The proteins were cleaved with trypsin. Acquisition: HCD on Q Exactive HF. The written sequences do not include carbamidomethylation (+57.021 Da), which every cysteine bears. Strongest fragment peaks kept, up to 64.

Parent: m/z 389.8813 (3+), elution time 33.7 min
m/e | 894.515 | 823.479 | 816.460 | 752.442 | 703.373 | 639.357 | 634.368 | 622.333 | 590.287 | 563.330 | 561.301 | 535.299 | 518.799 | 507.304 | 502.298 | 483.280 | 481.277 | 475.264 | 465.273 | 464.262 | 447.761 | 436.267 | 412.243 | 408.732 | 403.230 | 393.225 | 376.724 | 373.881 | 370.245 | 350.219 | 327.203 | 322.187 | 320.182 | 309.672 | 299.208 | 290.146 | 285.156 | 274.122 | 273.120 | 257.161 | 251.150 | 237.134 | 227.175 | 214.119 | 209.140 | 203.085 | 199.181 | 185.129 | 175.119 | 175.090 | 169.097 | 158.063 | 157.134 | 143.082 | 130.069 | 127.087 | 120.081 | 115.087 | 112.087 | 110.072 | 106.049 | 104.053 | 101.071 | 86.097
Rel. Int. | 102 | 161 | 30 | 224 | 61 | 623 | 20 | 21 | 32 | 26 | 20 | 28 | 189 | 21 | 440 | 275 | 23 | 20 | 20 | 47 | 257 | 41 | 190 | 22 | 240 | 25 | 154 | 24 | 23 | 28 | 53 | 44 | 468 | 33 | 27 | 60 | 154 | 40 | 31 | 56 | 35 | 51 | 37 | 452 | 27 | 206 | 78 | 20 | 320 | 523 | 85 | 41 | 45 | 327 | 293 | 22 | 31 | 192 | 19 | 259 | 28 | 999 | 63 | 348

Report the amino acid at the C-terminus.
Arginine, symbol R.

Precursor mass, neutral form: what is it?
1166.622 Da, i.e. (m/z − 1.00728) × 3.

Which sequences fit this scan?
MAAAALHVLDR (99%)

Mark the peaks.
175.119 is y1 +R, 290.146 is y2 +D, 403.230 is y3 +L, 502.298 is y4 +V, 639.357 is y5 +H, 320.182 is y5²⁺, 752.442 is y6 +L, 376.724 is y6²⁺, 823.479 is y7 +A, 412.243 is y7²⁺, 894.515 is y8 +A, 447.761 is y8²⁺, 483.280 is y9²⁺ +A, 518.799 is y10²⁺ +A, 203.085 is b2 +MA, 274.122 is b3 +A, 273.120 is y2-NH3, 622.333 is y5-NH3, 175.090 is a2, 115.087 is internal AA-CO, 143.082 is internal AA, 157.134 is internal AL-CO, 185.129 is internal AL, 209.140 is internal HV-CO, 214.119 is internal AAA, 237.134 is internal HV, 251.150 is internal LH, 285.156 is internal AAAA, 322.187 is internal ALH, 327.203 is internal AAAL, 350.219 is internal LHV, 393.225 is internal AALH, 86.097 is imm L/I, 104.053 is imm M, 110.072 is imm H, 112.087 is imm R-NH3

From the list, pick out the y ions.
y1, y2, y3, y4, y5, y6, y7, y8, y9 and y10.